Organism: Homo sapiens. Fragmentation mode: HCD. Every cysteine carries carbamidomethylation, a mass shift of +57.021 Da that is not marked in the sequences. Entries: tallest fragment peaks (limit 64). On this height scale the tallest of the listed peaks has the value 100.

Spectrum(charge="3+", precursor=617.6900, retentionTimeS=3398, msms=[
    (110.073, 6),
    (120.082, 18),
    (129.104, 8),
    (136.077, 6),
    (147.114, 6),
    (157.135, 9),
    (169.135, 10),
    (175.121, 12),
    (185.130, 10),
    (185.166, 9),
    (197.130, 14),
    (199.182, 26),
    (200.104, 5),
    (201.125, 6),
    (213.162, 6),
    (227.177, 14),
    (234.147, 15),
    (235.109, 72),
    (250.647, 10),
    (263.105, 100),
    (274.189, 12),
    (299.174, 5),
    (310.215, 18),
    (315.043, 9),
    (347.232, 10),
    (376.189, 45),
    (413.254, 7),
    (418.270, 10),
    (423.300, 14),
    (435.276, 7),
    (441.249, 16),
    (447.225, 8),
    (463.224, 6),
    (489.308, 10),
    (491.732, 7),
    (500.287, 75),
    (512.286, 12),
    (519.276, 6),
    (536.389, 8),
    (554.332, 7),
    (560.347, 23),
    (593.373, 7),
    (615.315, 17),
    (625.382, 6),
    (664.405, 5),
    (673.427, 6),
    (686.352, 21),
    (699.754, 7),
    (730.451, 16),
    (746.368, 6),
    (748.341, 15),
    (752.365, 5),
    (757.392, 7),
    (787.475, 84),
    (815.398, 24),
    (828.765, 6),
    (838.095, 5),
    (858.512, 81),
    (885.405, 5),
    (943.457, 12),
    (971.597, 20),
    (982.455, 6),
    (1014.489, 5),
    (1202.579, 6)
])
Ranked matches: {"AISFAKDFLAGGIAAAISK": "near certain, 99%"}
Modifications: none
Error: +9.7 ppm
Intensity explained: 37%
Protein's organism: Homo sapiens
What each peak is:
120.082,imm. F
129.104,y1-H2O
147.114,y1
157.135,a2
185.130,b2
201.125,y4-NH3^2+
234.147,y2
299.174,int. LAGG
347.232,y3
376.189,int. DFL
418.270,y4
447.225,int. DFLA
489.308,y5
560.347,y6
673.427,y7
730.451,y8
787.475,y9
858.512,y10
971.597,y11